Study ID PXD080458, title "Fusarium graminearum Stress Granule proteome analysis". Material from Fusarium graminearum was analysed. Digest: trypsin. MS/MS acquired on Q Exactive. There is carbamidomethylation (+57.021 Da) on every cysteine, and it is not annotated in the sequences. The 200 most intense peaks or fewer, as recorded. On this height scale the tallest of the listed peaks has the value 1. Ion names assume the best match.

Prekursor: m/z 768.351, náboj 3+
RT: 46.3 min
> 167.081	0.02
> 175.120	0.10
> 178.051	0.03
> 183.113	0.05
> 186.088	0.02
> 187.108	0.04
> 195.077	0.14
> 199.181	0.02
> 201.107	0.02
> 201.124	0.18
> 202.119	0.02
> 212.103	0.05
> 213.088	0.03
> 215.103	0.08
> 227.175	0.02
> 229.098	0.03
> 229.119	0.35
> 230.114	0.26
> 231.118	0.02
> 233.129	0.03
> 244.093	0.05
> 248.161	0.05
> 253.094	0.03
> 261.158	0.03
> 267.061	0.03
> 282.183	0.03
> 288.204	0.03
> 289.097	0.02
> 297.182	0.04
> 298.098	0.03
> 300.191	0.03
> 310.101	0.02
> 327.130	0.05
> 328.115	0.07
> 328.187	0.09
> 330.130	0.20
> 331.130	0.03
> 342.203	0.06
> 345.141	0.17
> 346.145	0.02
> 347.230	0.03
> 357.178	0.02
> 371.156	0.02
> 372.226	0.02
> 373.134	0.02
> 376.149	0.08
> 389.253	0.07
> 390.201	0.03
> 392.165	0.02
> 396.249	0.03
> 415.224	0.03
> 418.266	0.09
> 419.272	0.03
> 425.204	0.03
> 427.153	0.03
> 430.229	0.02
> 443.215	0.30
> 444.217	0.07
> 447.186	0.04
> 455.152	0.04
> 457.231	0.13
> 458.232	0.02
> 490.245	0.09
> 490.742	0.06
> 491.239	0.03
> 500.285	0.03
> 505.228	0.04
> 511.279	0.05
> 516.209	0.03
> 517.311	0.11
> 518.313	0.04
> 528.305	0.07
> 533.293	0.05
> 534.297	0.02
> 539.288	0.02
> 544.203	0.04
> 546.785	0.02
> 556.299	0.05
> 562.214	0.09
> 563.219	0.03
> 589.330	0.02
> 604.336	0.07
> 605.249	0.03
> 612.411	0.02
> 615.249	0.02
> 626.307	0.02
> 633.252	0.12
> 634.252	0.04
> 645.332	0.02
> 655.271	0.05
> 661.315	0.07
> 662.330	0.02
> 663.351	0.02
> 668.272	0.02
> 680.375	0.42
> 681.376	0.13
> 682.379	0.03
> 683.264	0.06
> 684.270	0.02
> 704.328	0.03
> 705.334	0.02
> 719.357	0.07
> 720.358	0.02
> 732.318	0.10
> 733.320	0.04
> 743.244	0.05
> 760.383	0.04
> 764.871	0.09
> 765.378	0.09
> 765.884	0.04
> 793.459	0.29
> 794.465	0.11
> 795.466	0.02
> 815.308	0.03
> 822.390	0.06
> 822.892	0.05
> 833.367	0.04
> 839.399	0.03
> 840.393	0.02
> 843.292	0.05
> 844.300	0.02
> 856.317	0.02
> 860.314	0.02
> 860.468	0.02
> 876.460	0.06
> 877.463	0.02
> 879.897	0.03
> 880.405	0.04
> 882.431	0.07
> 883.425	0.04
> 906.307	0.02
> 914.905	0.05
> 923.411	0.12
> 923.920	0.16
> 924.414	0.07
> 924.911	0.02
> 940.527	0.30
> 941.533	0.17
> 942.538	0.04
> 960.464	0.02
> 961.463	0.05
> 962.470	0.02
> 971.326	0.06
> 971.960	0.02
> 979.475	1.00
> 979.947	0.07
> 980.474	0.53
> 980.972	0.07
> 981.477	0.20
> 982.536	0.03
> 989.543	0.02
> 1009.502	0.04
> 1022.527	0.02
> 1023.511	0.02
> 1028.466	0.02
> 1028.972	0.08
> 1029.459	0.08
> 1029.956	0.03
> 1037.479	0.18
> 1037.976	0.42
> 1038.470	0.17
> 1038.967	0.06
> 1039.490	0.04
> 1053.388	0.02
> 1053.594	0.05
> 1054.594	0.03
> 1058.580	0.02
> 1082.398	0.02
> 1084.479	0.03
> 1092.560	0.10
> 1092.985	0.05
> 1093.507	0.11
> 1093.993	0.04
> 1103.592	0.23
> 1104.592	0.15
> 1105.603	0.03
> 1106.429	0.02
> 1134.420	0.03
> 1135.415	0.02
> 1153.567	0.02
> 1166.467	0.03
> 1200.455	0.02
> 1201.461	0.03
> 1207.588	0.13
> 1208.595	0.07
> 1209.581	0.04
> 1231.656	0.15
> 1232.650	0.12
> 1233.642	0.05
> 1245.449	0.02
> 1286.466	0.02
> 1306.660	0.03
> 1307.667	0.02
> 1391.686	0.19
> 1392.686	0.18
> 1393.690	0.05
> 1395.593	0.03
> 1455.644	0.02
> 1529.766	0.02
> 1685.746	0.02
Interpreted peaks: 175.120 (y1 +R) | 288.204 (y2 +L) | 389.253 (y3 +T) | 517.311 (y4 +Q) | 680.375 (y5 +Y) | 793.459 (y6 +I) | 940.527 (y7 +F) | 1103.592 (y8 +Y) | 1231.656 (y9 +Q) | 1391.686 (y10 +C) | 764.871 (y11++ +H) | 822.390 (y12++ +D) | 879.897 (y13++ +D) | 923.411 (y14++ +S) | 1037.479 (y16++ +DL) | 230.114 (b2 +TQ) | 345.141 (b3 +D) | 1200.455 (b10) | 372.226 (y3-NH3) | 500.285 (y4-NH3) | 663.351 (y5-NH3) | 914.905 (y14-NH3++) | 1028.466 (y16-H2O++) | 1028.972 (y16-NH3++) | 1092.985 (y17-NH3++) | 212.103 (b2-H2O) | 213.088 (b2-NH3) | 327.130 (b3-H2O) | 328.115 (b3-NH3) | 202.119 (a2) | 357.178 (QDL internal) | 455.152 (SDDH internal) | 231.118 (b2 13C) | 346.145 (b3 13C) | 518.313 (y4 13C) | 681.376 (y5 13C) | 682.379 (y5 13C2) | 765.378 (y11++ 13C) | 765.884 (y11++ 13C2) | 794.465 (y6 13C) | 795.466 (y6 13C2) | 822.892 (y12++ 13C) | 880.405 (y13++ 13C) | 923.920 (y14++ 13C) | 924.414 (y14++ 13C2) | 924.911 (y14++ 13C3) | 941.533 (y7 13C) | 942.538 (y7 13C2) | 1037.976 (y16++ 13C) | 1038.470 (y16++ 13C2) | 1038.967 (y16++ 13C3) | 1104.592 (y8 13C) | 1105.603 (y8 13C2) | 1201.461 (b10 13C) | 1232.650 (y9 13C) | 1392.686 (y10 13C) | 1393.690 (y10 13C2)
Peptide: TQDLSDDHCQYFIYQTLR - almost certain
Mods: only the fixed ones; Elemental formula: C100H147N27O34S; Calculated mass: 2302.0324 Da; Bonds covered: 16 of 17; Observed mass: 2302.031 Da; Order taken from the database: T1-Q2